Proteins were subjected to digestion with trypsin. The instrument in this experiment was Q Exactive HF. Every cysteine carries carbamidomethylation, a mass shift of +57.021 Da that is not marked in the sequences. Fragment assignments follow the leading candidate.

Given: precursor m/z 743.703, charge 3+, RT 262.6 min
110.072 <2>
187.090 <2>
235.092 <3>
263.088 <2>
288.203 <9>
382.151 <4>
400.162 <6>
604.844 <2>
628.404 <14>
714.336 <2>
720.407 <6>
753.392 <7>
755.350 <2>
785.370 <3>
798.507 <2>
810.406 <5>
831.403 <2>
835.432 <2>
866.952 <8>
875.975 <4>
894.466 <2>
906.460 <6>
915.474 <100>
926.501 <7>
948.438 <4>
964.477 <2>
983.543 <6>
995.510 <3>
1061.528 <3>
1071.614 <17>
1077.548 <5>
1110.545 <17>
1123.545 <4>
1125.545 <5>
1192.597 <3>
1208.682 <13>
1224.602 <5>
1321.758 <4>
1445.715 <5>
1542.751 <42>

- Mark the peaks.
  288.203 y2+
720.407 y6+
835.432 y7+
964.477 y8+
1077.548 y9+
1192.597 y10+
810.406 y14++
866.952 y15++
915.474 y16++
400.162 b3+
755.350 b13++
1445.715 y12-H2O+
906.460 y16-H2O++
382.151 b3-H2O+
110.072 H immonium

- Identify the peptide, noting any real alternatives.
  DFHPLVGRDDLEDFVADLR
Est. probability: 0.99
Other possibilities: none found
Probably co-isolated: MMITSQDVLHSWAVPTLGLK [z=3] - b2+ 263.088, y6+ 628.404, y8+ 798.507, y11+ 1208.682, y12+ 1321.758